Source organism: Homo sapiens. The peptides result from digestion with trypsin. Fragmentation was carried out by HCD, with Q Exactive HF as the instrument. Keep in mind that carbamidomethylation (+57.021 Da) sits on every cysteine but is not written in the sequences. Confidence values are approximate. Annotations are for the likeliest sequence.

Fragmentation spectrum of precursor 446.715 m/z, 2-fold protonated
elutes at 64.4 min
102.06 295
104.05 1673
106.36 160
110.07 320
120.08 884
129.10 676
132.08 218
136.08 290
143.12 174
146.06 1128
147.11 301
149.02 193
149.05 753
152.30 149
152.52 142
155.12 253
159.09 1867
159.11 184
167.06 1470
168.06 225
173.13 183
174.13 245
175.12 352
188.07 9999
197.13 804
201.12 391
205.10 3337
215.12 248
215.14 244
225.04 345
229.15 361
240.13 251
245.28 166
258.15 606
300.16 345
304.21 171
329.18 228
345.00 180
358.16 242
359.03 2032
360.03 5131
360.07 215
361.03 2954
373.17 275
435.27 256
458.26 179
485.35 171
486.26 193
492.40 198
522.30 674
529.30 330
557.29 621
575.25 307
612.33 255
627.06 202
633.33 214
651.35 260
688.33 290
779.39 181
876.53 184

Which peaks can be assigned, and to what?
y1 at 205.10; b2 at 258.15; b3 at 373.17; b4 at 486.26; b5 at 557.29; b6 at 688.33; b2-H2O at 240.13; a4 at 458.26; a5 at 529.30; DIA internal at 300.16; EDI internal at 358.16; immonium E at 102.06; immonium M at 104.05; immonium W at 159.09

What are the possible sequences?
KEDIAMW - 0.95